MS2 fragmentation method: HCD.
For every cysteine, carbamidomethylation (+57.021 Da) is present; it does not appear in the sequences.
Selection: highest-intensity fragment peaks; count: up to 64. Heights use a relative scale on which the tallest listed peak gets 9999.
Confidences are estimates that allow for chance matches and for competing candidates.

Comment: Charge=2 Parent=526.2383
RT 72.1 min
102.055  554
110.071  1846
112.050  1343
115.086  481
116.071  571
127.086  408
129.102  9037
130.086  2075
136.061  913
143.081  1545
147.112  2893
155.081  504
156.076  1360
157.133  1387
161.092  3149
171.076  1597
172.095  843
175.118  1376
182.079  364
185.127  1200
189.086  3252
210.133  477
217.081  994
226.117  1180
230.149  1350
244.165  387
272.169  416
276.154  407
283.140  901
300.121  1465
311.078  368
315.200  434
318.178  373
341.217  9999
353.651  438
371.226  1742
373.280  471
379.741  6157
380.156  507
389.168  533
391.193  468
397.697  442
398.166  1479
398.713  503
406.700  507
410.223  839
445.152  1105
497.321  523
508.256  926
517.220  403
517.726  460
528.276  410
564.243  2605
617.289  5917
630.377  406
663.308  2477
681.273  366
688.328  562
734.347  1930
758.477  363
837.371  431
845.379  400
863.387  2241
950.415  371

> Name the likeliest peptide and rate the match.
1. TSEAVCQEK: 99%

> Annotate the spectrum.
Imm-E 102.055, y1-H2O 129.102, y1-NH3 130.086, y1 147.112, a2 161.092, b2-H2O 171.076, b2 189.086, y2 276.154, b3-H2O 300.121, b4 389.168, prec-NH3²⁺ 517.726, y4 564.243, y5 663.308, y6 734.347, y7-H2O 845.379, y7 863.387, y8 950.415

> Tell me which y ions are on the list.
y1, y2, y4, y5, y6, y7 and y8.

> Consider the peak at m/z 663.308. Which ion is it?
The peak at m/z 663.308 is the ion y5, which here means the last 5 residues (VCQEK), charge 1+.

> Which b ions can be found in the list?
b2 and b4.

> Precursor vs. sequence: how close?
The calculated m/z equals 526.2399; accordingly, the error equals -3.0 ppm.